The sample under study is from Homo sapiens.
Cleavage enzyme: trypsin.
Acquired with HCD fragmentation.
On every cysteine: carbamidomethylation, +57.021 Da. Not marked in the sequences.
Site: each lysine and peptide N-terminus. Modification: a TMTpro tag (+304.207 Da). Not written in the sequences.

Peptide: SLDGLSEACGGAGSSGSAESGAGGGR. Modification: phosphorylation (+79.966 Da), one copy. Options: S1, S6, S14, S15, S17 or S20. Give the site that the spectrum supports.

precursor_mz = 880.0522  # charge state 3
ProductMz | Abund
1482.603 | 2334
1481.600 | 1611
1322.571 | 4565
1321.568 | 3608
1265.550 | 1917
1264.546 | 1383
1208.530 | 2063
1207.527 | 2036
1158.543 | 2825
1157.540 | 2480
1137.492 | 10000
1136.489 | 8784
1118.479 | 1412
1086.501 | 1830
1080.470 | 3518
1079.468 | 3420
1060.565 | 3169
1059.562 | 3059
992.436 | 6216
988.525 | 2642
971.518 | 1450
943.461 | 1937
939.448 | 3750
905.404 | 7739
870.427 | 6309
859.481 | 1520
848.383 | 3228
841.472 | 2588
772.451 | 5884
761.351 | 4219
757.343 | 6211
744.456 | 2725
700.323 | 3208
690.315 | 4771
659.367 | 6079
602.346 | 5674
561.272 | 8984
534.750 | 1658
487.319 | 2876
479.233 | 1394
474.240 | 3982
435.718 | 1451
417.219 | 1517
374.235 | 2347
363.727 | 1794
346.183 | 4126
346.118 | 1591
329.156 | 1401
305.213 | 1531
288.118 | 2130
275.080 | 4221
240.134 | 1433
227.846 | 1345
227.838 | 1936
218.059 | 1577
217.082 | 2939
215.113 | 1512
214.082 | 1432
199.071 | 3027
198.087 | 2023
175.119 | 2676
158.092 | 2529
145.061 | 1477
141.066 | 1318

site: S1 | peptide: S(+79.97)LDGLSEACGGAGSSGSAESGAGGGR. A modification at S1 accounts for b(3) at 700.323, b(4) at 757.343 and b(5) at 870.427, whereas one at S6 does not. Placement on S1 fits b(4) at 757.343, b(5) at 870.427 and y(14) at 1136.489; placement on S14 does not. When tested against b(5) at 870.427, y(12) at 992.436 and y(14) at 1136.489, the placement at S1 holds and the placement at S15 does not.

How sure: 0.99
Peak identities: 145.061 internal-GS | 158.092 y(1)-NH3 | 175.119 y(1) | 199.071 internal-SE-H2O | 215.113 y(2)-NH3 | 217.082 internal-SE | 218.059 internal-CG | 275.080 internal-CGG | 288.118 internal-SEA | 305.213 cleaved tag | 329.156 y(4)-NH3 | 346.118 internal-ACGG | 346.183 y(4) | 417.219 y(5) | 474.240 y(6) | 487.319 b(2)-H3PO4 | 561.272 y(7) | 602.346 b(3)-H3PO4 | 659.367 b(4)-H3PO4 | 690.315 y(8) | 700.323 b(3) | 757.343 b(4) | 761.351 y(9) | 772.451 b(5)-H3PO4 | 848.383 y(10) | 859.481 b(6)-H3PO4 | 870.427 b(5) | 905.404 y(11) | 939.448 b(6)-H2O | 988.525 b(7)-H3PO4 | 992.436 y(12) | 1059.562 b(8)-H3PO4 | 1060.565 b(8)-H3PO4 13C | 1079.468 y(13) | 1080.470 y(13) 13C | 1086.501 b(7) | 1118.479 y(14)-H2O | 1136.489 y(14) | 1137.492 y(14) 13C | 1157.540 b(8) | 1158.543 b(8) 13C | 1207.527 y(15) | 1208.530 y(15) 13C | 1264.546 y(16) | 1265.550 y(16) 13C | 1321.568 y(17) | 1322.571 y(17) 13C | 1481.600 y(18) | 1482.603 y(18) 13C